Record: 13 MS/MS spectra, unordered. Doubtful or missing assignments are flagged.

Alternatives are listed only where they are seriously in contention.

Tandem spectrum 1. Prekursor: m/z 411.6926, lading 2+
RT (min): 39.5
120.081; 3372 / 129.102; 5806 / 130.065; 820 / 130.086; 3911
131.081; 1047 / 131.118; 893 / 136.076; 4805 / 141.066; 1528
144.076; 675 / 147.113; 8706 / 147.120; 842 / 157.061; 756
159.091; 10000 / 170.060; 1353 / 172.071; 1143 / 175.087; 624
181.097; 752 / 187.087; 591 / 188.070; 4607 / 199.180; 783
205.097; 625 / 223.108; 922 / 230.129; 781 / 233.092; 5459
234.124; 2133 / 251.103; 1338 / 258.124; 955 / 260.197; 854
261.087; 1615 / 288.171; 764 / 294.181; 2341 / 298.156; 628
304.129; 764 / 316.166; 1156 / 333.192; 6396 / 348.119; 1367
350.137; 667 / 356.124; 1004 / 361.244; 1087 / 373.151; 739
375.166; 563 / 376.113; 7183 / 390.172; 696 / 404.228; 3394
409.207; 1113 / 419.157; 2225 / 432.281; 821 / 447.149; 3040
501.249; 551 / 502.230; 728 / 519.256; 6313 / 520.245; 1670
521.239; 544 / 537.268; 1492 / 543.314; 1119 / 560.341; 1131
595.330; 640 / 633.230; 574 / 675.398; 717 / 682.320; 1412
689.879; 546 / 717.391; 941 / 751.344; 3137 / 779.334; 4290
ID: AS[-18.0106]YDAWK
Est. probability: 90%
Chemical formula: C39H51N9O11
Intensity explained: 55%
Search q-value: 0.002
Precursor neutral mass: 821.371 Da
Residues whose order the peaks leave open: none
Ion assignments:
159.091  immonium W
147.113  y1
333.192  y2
519.256  y4
129.102  y1-H2O
233.092  int(S[-18.0106]Y)
136.076  immonium Y
130.086  y1-NH3
404.228  y3
751.344  y6
419.157  b4
141.066  b2
682.320  y5
348.119  int(S[-18.0106]YD)
316.166  y2-NH3
258.124  int(AW)
230.129  int(AW-CO)
304.129  b3
373.151  int(DAW)
502.230  y4-NH3
350.137  int(YDA)
205.097  int(S[-18.0106]Y-CO)
501.249  y4-H2O

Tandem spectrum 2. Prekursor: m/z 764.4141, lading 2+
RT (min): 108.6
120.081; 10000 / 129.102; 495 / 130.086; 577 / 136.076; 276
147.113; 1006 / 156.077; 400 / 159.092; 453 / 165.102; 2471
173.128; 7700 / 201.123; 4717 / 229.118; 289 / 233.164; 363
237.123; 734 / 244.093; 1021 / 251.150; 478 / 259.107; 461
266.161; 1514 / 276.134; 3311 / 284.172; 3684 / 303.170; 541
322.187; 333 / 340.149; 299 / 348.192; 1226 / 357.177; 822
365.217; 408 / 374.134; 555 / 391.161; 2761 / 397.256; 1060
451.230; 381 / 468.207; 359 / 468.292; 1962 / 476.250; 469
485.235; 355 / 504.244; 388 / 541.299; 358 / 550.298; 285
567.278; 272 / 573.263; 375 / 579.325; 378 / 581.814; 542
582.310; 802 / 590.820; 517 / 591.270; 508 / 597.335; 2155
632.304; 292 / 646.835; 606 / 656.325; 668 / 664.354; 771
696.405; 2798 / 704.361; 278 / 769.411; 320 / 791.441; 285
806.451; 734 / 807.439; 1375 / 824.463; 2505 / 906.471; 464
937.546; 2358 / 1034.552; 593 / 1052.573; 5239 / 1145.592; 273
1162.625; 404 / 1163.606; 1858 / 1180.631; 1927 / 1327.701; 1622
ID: SLFQDLQVEALHK
Est. probability: 99%
Chemical formula: C69H110N18O21
Intensity explained: 85%
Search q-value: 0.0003
Precursor neutral mass: 1526.814 Da
Residues whose order the peaks leave open: S1-L2
Ion assignments:
120.081  immonium F
173.128  a2
1052.573  y9
201.123  b2
284.172  y2
276.134  int(FQ)
696.405  y6
391.161  int(FQD)
824.463  y7
937.546  y8
597.335  y5
468.292  y4
1180.631  y10
1163.606  y10-NH3
1327.701  y11
266.161  y2-H2O
807.439  y7-NH3
348.192  b3
397.256  y3
244.093  int(QD)
147.113  y1
357.177  int(QDL)
582.310  y10-NH3++
664.354  y11++
806.451  y7-H2O
130.086  y1-NH3
581.814  y10-H2O++
590.820  y10++
129.102  y1-H2O
251.150  int(LH)
476.250  b4
1162.625  y10-H2O
504.244  int(LFQD)
451.230  int(EALH)
579.325  y5-H2O
573.263  b5-H2O
485.235  int(QDLQ)
322.187  int(ALH)
229.118  int(DL)
704.361  b6

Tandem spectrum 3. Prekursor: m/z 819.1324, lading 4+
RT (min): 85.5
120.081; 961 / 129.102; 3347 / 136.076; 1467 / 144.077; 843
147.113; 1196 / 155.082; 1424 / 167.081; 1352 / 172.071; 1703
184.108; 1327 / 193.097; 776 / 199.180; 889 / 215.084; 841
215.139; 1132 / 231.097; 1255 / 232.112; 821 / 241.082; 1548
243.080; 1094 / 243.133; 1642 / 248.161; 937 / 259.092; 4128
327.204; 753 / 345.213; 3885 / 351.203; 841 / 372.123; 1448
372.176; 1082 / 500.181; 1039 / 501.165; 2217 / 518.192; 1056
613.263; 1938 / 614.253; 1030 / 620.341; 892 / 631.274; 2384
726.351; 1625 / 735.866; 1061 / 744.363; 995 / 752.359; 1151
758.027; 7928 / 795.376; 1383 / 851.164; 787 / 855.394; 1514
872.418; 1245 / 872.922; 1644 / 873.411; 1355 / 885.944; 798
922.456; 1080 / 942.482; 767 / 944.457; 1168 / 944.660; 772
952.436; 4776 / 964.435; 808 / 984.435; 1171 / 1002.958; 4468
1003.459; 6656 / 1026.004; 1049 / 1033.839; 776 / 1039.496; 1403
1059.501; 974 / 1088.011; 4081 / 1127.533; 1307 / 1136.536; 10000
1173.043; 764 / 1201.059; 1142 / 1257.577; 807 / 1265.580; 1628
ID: QMEELIEEPGLTC[+57.0215]C[+57.0215]IC[+57.0215]REGYK[+57.0215]FQPTK
Est. probability: 35%
Runners-up: QMEELIEEPGLTC[+57.0215]C[+57.0215]IC[+57.0215]RE[+57.0215]GYKFQPTK - 35%
Precursor neutral mass: 3272.500 Da
Ion assignments under the best match:
1136.536  y18++
758.027  y18+++
1003.459  y15++ 13C
952.436  y14++
1002.958  y15++
259.092  int(EE)
1088.011  y17++
345.213  y3
129.102  y1-H2O
631.274  b5
501.165  b4-NH3
613.263  b5-H2O
872.922  y13++ 13C
243.133  int(EL)
1265.580  y20++
726.351  b6-H2O
241.082  int(EE-H2O)
855.394  b7-H2O
136.076  immonium Y
372.123  b3-NH3
155.082  int(PG)
873.411  b7
1127.533  y18-H2O++
231.097  int(EE-CO)
872.418  y13++
147.113  y1
984.435  b8-H2O
1201.059  y19++
215.139  int(LT)
243.080  b2-NH3
372.176  int(EEL)
735.866  y11++
518.192  b4
500.181  b4-H2O
614.253  b5-NH3
744.363  b6
1059.501  y16++
120.081  immonium F
248.161  y2
620.341  y5
232.112  a2
327.204  y3-H2O

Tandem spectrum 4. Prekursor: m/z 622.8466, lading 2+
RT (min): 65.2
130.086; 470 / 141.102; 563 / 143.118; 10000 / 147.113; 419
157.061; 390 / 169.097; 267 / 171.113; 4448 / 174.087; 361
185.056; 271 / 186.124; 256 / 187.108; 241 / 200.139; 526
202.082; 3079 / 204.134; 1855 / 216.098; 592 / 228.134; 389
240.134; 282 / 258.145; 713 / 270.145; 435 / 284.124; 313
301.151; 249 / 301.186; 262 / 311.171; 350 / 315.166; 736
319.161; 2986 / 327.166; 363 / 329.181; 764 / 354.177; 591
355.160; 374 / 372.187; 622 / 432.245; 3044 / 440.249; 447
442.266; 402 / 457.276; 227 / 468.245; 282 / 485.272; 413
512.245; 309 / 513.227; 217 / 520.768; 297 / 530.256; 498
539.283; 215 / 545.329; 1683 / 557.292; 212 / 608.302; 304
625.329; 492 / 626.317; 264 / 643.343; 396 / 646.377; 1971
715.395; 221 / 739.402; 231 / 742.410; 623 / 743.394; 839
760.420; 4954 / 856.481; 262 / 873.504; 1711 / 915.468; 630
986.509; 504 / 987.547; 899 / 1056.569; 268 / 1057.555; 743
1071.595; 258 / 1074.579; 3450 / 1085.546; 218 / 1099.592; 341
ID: AVSNINTLLDK[+57.0215]
Est. probability: 65%
Runners-up: AVSNINTLLD[+57.0215]K - 10%
Precursor neutral mass: 1243.679 Da
Ion assignments under the best match:
143.118  a2
760.420  y6
171.113  b2
1074.579  y9
202.082  int(SN)
432.245  y3
319.161  y2
646.377  y5
204.134  y1
873.504  y7
545.329  y4
987.547  y8
743.394  y6-NH3
329.181  int(INT)
1057.555  y9-NH3
315.166  int(SNI)
258.145  b3
742.410  y6-H2O
372.187  b4
216.098  int(NT)
354.177  b4-H2O
200.139  int(NI-CO)
485.272  b5
442.266  int(INTL)
228.134  int(NI)
355.160  b4-NH3
174.087  int(SN-CO)
311.171  int(INT-H2O)
468.245  b5-NH3
240.134  b3-H2O
1056.569  y9-H2O
856.481  y7-NH3
186.124  y1-H2O
301.151  y2-H2O
187.108  y1-NH3
457.276  a5

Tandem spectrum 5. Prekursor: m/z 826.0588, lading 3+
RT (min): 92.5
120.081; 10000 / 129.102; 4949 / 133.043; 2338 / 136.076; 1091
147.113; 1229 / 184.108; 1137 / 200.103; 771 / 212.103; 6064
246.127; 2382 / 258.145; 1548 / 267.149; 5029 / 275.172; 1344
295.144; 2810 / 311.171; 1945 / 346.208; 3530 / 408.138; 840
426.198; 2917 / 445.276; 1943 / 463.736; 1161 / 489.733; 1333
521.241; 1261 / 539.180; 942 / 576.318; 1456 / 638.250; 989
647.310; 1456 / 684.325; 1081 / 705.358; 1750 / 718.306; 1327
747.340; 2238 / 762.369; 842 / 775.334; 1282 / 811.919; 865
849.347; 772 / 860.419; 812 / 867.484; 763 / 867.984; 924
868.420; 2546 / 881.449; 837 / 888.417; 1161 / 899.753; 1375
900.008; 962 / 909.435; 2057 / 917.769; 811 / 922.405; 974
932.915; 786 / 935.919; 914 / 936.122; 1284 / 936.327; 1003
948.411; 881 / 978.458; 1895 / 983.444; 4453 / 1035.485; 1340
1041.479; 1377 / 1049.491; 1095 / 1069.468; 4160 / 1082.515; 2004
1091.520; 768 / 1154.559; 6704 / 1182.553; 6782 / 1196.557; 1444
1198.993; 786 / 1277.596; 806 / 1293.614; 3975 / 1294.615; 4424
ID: FFLC[+57.0215]RNAC[+57.0215]LPNVDYEMVAQK isolated at M+1
Est. probability: 99%
Chemical formula: C109H167N29O31S3
Intensity explained: 74%
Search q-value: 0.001
Precursor neutral mass: 2475.155 Da (M+1 peak)
Residues whose order the peaks leave open: L3-A7
Ion assignments:
120.081  immonium F
1182.553  b9
1154.559  a9
212.103  int(PN)
267.149  a2
129.102  y1-H2O
983.444  y8
1294.615  y11 13C
1069.468  b8
1293.614  y11
346.208  y3
426.198  y7-NH3++
295.144  b2
868.420  y7
133.043  immonium C(cam)
909.435  b7
1082.515  y9
311.171  int(PNV)
445.276  y4
705.358  y6
258.145  y2-NH3
576.318  y5
647.310  y11++
1196.557  y10
1041.479  a8
275.172  y2
718.306  int(PNVDYE)
147.113  y1
184.108  int(PN-CO)
136.076  immonium Y
539.180  int(DYEM)
408.138  int(DYE)
881.449  a7
200.103  int(AQ)

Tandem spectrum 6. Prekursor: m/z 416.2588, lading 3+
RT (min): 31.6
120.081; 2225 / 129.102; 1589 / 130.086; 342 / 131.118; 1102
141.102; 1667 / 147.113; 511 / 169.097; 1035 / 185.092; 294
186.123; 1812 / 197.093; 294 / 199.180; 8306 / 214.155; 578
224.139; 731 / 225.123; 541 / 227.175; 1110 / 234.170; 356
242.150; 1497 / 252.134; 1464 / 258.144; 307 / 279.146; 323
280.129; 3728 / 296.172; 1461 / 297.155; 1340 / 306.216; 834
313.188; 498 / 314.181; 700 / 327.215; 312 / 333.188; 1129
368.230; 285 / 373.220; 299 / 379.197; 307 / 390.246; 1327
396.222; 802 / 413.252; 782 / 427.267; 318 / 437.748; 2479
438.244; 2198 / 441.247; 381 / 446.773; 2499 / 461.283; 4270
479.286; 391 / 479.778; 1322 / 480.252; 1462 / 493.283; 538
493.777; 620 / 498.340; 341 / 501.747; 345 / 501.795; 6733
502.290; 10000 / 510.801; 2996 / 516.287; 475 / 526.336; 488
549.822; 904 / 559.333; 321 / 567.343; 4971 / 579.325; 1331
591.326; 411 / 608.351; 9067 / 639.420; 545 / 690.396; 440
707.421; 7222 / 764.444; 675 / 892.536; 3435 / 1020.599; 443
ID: IIQK[+57.0215]VFASRK
Est. probability: 75%
Precursor neutral mass: 1245.755 Da
Ion assignments:
502.290  y8-NH3++
608.351  y5
199.180  a2
707.421  y6
501.795  y8-H2O++
567.343  y9++
461.283  y4
892.536  y7
510.801  y8++
446.773  y7++
120.081  immonium F
129.102  y1-H2O
242.150  int(IQ)
390.246  y3
227.175  b2
413.252  int(QK[+57.0215]V)
314.181  int(QK[+57.0215])
214.155  int(IQ-CO)
639.420  b5
147.113  y1
526.336  int(IQK[+57.0215]V)
1020.599  y8
690.396  y6-NH3
591.326  y5-NH3
130.086  y1-NH3
427.267  int(IQK[+57.0215])
373.220  y3-NH3

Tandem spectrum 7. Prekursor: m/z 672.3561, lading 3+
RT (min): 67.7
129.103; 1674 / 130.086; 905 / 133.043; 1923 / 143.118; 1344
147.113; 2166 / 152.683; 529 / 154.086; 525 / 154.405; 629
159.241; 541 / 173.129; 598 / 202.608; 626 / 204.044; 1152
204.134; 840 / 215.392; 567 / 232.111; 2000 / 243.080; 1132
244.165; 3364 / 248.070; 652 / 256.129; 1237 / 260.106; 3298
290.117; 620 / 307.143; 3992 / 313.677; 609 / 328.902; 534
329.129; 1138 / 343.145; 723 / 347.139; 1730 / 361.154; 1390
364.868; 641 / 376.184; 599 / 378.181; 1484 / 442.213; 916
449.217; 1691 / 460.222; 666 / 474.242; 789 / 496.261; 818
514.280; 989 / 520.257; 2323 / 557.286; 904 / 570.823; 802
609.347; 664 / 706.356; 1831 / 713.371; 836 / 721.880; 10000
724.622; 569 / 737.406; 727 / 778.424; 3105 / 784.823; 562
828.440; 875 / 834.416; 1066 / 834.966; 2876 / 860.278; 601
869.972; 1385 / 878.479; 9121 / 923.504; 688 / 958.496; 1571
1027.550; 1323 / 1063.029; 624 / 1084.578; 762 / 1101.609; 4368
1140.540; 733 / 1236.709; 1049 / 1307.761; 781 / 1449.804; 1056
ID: VC[+57.0215]SLIPRNQLQSVAAAC[+57.0215]K
Est. probability: 99%
Chemical formula: C84H147N27O26S2
Intensity explained: 65%
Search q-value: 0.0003
Precursor neutral mass: 2014.046 Da
Residues whose order the peaks leave open: P6-L10, S12-V13
Ion assignments:
721.880  y13++
878.479  y16++
307.143  y2
260.106  b2
778.424  y14++
834.966  y15++
520.257  y5
147.113  y1
232.111  a2
133.043  immonium C(cam)
706.356  y7
347.139  b3
449.217  y4
129.103  y1-H2O
958.496  y17++
378.181  y3
361.154  y3-NH3
869.972  y16-NH3++
329.129  b3-H2O
834.416  y8
442.213  b4-H2O
130.086  y1-NH3
713.371  y13-NH3++
496.261  int(PRNQ)
737.406  int(PRNQLQ)
460.222  b4
609.347  int(PRNQL)
248.070  int(C[+57.0215]S)
290.117  y2-NH3

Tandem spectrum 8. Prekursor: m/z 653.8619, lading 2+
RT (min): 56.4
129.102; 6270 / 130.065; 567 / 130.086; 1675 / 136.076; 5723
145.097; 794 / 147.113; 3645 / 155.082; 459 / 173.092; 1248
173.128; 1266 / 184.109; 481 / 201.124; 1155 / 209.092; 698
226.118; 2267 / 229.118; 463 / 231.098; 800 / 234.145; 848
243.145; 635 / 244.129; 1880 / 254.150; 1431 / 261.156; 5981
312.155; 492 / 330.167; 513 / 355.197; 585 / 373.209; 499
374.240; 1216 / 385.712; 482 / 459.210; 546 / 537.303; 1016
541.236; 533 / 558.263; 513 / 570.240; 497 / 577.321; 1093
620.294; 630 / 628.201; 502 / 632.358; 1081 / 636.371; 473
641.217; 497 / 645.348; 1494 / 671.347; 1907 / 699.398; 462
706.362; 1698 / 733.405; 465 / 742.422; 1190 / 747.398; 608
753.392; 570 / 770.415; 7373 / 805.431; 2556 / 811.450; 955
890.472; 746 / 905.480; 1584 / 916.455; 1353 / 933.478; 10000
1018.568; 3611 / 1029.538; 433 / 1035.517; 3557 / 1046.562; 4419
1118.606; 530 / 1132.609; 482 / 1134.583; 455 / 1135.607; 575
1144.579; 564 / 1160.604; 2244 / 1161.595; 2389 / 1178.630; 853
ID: [+43.0058]-QTRELVYINK
Est. probability: 60%
Precursor neutral mass: 1305.709 Da
Ion assignments:
933.478  b7
770.415  b6
129.102  y1-H2O
261.156  y2
136.076  immonium Y
1046.562  b8
147.113  y1
1018.568  a8
1160.604  b9
671.347  b5
244.129  y2-NH3
130.086  y1-NH3
905.480  a7
645.348  parent-NH3++
916.455  b7-NH3
374.240  y3
742.422  a6
537.303  y4
243.145  y2-H2O
753.392  b6-NH3
541.236  b4-NH3
558.263  b4
385.712  b6++
1132.609  a9
636.371  y5
1029.538  b8-NH3

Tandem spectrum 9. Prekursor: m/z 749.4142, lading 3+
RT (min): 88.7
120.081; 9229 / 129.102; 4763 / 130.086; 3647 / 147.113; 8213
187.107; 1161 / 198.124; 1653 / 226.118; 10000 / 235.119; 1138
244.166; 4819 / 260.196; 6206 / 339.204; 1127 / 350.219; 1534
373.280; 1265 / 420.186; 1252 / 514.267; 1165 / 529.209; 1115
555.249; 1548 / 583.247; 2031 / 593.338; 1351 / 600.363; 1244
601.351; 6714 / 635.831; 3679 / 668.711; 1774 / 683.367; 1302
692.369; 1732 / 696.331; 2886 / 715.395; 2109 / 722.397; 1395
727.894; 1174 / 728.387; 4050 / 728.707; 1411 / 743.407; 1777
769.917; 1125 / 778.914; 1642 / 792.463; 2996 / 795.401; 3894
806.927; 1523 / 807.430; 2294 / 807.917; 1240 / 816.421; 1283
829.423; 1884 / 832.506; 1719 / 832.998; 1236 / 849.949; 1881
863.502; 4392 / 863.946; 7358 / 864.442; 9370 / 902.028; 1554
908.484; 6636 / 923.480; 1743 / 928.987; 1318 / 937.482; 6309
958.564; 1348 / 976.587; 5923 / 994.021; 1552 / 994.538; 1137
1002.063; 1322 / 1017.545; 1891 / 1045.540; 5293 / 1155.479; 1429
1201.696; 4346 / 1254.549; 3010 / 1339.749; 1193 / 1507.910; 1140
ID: GSVSDHLVLHPQLATGNFIIK
Est. probability: 99%
Chemical formula: C102H164N28O29
Intensity explained: 76%
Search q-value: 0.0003
Precursor neutral mass: 2245.221 Da
Residues whose order the peaks leave open: G1-V3, S4-H6, P11-Q12, T15-G16
Ion assignments:
226.118  b3-H2O
864.442  b17++ 13C
120.081  immonium F
147.113  y1
863.946  b17++
601.351  y11++
908.484  b9
937.482  b18++
260.196  y2
976.587  y9
1045.540  b10
129.102  y1-H2O
863.502  y8
1201.696  y11
795.401  b8
635.831  b12++
130.086  y1-NH3
792.463  y7
696.331  b7
807.430  b16++ 13C
583.247  b6
1017.545  a10
743.407  parent-H2O+++
692.369  b13++
832.506  y15++
994.021  b19++
555.249  a6
350.219  int(HLV)
806.927  b16++
958.564  y9-H2O
1002.063  y18++
683.367  b13-H2O++
373.280  y3
420.186  int(TGNF)
727.894  b14++
514.267  b10-H2O++
187.107  int(SV)
235.119  int(HP)
339.204  int(PQL)

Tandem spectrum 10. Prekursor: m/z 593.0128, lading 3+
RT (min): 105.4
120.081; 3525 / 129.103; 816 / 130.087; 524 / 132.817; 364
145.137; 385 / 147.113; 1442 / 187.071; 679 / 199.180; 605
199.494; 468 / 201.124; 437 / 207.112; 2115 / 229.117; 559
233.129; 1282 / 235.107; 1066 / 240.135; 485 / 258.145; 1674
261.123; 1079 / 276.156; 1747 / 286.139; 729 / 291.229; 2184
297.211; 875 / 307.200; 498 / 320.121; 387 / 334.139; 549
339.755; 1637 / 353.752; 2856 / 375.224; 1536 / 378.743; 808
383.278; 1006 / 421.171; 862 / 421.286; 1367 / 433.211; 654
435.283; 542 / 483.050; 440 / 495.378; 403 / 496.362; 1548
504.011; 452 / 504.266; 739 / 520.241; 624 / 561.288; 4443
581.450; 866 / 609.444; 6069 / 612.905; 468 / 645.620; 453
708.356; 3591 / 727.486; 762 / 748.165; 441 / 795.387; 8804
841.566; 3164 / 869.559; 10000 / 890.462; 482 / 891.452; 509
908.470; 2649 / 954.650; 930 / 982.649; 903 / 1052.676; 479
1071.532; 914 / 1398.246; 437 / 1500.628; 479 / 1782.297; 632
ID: LLRIIPYLSFGEVEK
Est. probability: 99%
Chemical formula: C85H137N19O22
Intensity explained: 82%
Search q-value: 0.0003
Precursor neutral mass: 1776.017 Da
Residues whose order the peaks leave open: L1-R3
Ion assignments:
869.559  b7
795.387  y7
609.444  b5
561.288  y5
708.356  y6
120.081  immonium F
841.566  a7
353.752  b6++
908.470  y8
207.112  int(SF-CO)
276.156  y2
258.145  y2-H2O
496.362  b4
375.224  y3
147.113  y1
233.129  int(PY-CO)
261.123  int(PY)
235.107  int(SF)
383.278  b3
954.650  a8
1071.532  y9
982.649  b8
581.450  a5
421.171  int(SFGE)
129.103  y1-H2O
504.266  y4
286.139  int(GEV)
187.071  int(GE)
433.211  int(FGEV)
199.180  a2
229.117  int(EV)
334.139  int(FGE)
435.283  b7++
130.087  y1-NH3
891.452  y8-NH3
890.462  y8-H2O
201.124  int(LS)

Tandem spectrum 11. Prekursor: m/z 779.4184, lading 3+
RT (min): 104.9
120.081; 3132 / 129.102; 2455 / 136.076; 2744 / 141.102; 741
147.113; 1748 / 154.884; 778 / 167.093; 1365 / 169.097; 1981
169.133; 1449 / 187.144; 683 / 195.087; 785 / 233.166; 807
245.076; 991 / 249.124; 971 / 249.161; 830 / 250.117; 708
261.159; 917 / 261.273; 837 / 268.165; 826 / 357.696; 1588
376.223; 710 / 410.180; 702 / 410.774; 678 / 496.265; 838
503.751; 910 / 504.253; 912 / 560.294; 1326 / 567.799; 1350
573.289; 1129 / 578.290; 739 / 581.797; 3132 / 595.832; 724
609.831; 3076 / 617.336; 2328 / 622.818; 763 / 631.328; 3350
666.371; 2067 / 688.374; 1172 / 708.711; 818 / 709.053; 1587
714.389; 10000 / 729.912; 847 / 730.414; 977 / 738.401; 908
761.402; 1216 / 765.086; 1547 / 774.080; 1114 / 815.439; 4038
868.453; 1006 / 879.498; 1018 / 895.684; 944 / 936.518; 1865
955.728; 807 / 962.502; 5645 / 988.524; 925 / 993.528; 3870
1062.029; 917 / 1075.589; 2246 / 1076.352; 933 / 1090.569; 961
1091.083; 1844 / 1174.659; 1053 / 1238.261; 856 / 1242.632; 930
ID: [+43.0058]-LGHNNWLRQVLFTPATQAAR
Est. probability: 80%
Precursor neutral mass: 2335.233 Da
Ion assignments:
714.389  y7
962.502  y9
815.439  y8
993.528  y17++
631.328  b10++
120.081  immonium F
581.797  b9++
129.102  a1
617.336  y6
1075.589  y10
169.097  int(PA)
936.518  y16++
357.696  y7++
167.093  int(GH-CO)
761.402  b12++
573.289  b9-NH3++
1174.659  y11
879.498  y15++
730.414  y13++ 13C
249.124  int(FT)
1090.569  y19++
261.159  int(LF)
729.912  y13++
233.166  int(LF-CO)
195.087  int(GH)
622.818  b10-NH3++
141.102  int(PA-CO)

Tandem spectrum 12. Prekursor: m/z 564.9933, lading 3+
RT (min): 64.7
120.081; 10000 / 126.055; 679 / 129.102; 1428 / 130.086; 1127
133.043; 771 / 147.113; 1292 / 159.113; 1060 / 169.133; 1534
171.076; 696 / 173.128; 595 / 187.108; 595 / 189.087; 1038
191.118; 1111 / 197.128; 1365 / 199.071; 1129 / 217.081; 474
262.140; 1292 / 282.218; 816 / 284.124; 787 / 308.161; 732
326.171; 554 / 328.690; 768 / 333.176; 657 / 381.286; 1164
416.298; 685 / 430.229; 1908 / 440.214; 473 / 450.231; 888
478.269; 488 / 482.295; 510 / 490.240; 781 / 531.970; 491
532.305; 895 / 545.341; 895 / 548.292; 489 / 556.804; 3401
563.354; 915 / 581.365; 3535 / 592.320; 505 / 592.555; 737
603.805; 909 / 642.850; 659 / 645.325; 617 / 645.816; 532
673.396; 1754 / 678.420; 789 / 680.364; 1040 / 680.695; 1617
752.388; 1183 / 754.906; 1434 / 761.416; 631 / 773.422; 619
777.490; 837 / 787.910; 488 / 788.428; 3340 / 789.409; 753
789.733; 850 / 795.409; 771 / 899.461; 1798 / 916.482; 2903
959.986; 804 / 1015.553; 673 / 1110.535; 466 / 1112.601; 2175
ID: VLT[-18.0106]ITAPVQDQELRK
Est. probability: 80%
Runners-up: VLTIT[-18.0106]APVQDQELRK - 5%
Precursor neutral mass: 1691.958 Da
Ion assignments under the best match:
581.365  b6
556.804  y9++
788.428  y6
916.482  y7
1112.601  y9
899.461  y7-NH3
673.396  y5
129.102  y1-H2O
147.113  y1
130.086  y1-NH3
563.354  b6-H2O
545.341  y4
532.305  y14+++ 13C
450.231  y7-NH3++
777.490  b8
678.420  b7
328.690  y5-NH3++
416.298  y3
1015.553  y8
642.850  y11++
592.320  y10++
531.970  y14+++
548.292  y9-NH3++
440.214  int(PVQD)

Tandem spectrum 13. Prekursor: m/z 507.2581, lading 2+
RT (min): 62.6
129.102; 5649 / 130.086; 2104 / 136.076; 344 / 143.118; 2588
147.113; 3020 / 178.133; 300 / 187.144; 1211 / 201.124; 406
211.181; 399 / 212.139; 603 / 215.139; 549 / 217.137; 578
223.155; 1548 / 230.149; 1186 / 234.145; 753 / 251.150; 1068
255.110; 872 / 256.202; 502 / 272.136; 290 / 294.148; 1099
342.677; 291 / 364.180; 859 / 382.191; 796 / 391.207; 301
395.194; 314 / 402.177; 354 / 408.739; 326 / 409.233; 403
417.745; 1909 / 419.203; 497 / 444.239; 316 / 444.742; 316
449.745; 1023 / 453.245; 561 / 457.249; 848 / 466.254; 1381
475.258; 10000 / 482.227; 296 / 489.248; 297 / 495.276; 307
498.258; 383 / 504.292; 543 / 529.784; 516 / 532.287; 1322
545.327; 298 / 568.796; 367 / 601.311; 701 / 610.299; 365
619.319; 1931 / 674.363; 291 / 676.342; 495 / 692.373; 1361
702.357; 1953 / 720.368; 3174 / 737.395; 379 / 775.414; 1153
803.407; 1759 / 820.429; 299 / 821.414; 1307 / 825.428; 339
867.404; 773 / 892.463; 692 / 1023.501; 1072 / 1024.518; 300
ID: DRFLSTM[+15.9949]K
Est. probability: 99%
Chemical formula: C43H72N12O14S
Intensity explained: 63%
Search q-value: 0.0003
Precursor neutral mass: 1012.502 Da
Residues whose order the peaks leave open: none
Ion assignments:
475.258  parent-CH4SO++
129.102  y1-H2O
720.368  b6
147.113  y1
130.086  y1-NH3
702.357  b6-H2O
619.319  b5
417.745  y7-CH4SO++
803.407  b7-CH4SO
692.373  a6
532.287  b4
230.149  y2-CH4SO
294.148  y2
449.745  y7++
255.110  b2-NH3
867.404  b7
601.311  b5-H2O
504.292  a4
419.203  b3
498.258  parent-H2O++
402.177  b3-NH3
395.194  y3
391.207  a3
482.227  y4
272.136  b2

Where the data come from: The sample was digested using trypsin. Mass spectrometer: Orbitrap Exploris 480. Fragmentation method: HCD.